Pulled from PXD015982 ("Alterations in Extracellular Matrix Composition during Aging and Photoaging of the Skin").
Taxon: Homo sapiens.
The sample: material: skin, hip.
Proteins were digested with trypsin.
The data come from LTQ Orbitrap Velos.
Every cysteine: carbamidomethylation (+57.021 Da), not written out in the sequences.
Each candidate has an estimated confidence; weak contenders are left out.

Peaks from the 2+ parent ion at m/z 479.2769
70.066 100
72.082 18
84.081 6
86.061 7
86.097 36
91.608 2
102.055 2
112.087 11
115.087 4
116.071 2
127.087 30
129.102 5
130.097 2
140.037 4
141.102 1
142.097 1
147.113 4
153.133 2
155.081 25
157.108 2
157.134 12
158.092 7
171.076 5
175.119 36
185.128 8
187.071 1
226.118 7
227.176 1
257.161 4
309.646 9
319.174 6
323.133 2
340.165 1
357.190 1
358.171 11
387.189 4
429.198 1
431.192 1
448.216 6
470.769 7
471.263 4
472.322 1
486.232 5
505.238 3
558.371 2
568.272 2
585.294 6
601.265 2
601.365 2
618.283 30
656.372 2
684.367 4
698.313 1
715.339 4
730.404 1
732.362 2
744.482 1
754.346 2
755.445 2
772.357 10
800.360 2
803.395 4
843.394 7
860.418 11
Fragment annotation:
| m/z | ion |
|---|---|
| 175.12 | y1 |
| 472.32 | y4 |
| 601.37 | y5 |
| 730.40 | y6 |
| 357.19 | b3 |
| 486.23 | b4 |
| 585.29 | b5 |
| 684.37 | b6 |
| 157.11 | y1-H2O |
| 158.09 | y1-NH3 |
| 257.16 | y2-NH3 |
| 340.17 | b3-NH3 |
| 568.27 | b5-NH3 |
| 656.37 | a6 |
| 470.77 | precursor-NH3++ |
| 72.08 | imm(V) |
| 102.06 | imm(E) |
| 112.09 | imm(R-NH3) |
Best hit: RAEEVVVR
Match confidence: almost certain, 99%
PTMs: none; Monoisotopic mass: 956.5403 Da; Matched intensity: 22%; Bonds covered: 6 of 7; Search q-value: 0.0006; Source protein: Integrin beta-4 (ITGB4, P16144); Residues: 663-670; Order not shown by the fragments: R1-A2